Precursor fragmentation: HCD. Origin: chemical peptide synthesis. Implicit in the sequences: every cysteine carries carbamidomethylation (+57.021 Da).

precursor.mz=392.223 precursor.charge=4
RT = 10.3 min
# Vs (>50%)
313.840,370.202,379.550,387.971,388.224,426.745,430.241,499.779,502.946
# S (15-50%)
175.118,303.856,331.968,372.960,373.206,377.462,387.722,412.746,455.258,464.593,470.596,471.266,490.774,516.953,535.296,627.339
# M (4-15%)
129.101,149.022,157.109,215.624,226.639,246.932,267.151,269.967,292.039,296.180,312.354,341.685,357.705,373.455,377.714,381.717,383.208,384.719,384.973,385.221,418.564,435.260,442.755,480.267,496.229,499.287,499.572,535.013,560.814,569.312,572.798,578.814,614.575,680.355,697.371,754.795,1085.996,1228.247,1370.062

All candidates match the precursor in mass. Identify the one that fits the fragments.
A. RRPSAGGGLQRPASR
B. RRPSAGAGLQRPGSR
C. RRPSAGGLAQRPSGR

A: RRPSAGGGLQRPASR. The matched b and y ions number 19 for A, 10 for B and 12 for C.

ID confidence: 99%
Assigned peaks: y1 = 175.118 | y4 = 430.241 | y4++ = 215.624 | y6++ = 357.705 | y8++ = 442.755 | y9++ = 471.266 | y10++ = 499.779 | y11++ = 535.296 | y12++ = 578.814 | y13++ = 627.339 | y13+++ = 418.564 | y14+++ = 470.596 | b2++ = 157.109 | b7++ = 341.685 | b8++ = 370.202 | b9++ = 426.745 | b10++ = 490.774 | b11+++ = 379.550 | b14+++ = 464.593 | y5-NH3 = 569.312 | y6-NH3 = 697.371 | b2-NH3 = 296.180 | b4-NH3 = 480.267 | parent-H2O++++ = 387.722 | parent-NH3++++ = 387.971 | parent-NH3++++ 13C = 388.224